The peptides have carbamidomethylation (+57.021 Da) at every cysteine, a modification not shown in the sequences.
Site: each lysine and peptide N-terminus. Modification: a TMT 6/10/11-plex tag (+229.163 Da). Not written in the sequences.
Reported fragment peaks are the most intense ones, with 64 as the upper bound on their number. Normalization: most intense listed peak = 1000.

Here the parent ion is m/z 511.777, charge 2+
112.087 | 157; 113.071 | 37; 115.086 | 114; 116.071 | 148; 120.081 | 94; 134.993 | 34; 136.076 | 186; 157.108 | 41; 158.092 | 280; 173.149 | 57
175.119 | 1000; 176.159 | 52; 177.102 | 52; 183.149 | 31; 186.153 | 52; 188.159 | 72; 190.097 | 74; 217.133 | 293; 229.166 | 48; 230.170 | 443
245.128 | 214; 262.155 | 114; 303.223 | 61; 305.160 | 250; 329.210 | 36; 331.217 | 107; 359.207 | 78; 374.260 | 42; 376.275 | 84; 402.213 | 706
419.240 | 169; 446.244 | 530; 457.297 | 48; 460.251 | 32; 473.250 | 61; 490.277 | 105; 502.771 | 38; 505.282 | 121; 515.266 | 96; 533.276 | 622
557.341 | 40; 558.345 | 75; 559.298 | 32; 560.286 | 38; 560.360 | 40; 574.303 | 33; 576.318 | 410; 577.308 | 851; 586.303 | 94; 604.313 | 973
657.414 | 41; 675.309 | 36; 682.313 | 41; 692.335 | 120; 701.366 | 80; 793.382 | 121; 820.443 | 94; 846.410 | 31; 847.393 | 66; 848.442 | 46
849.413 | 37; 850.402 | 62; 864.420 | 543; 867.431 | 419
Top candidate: TDSAPFR (confident, 99%)
Modifications: only the fixed ones
Calculated monoisotopic mass: 1021.5395 Da
Explained intensity: 72%
Protein match: BRWD3 (BRWD3, Q9VC96)
Protein positions: 1391-1397
Residues the ladder does not order: none
What each peak is: imm. R-NH3 112.09; imm. F 120.08; y1-H2O 157.11; y1-NH3 158.09; y1 175.12; int PF-CO 217.13; whole tag 230.17; int PF 245.13; a1 303.22; y2-NH3 305.16; b1 331.22; y3-NH3 402.21; y3 419.24; b2 446.24; y4-NH3 473.25; y4 490.28; parent-H2O²⁺ 502.77; a3 505.28; b3-H2O 515.27; b3 533.28; y5-H2O 559.30; y5-NH3 560.29; a4 576.32; y5 577.31; b4-H2O 586.30; b4 604.31; y6-NH3 675.31; y6 692.34; b5 701.37

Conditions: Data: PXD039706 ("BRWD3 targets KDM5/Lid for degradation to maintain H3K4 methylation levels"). The material is from Drosophila melanogaster. Experimental condition: material: embryos; time: 18-24 h after egg laying; extract: anti-HA immunoprecipitation; mixed conditions: BRWD3-HA IP and Oregon-R control IP, 3 replicates each. Protein digestion was performed with trypsin. Acquisition: HCD on Orbitrap Fusion.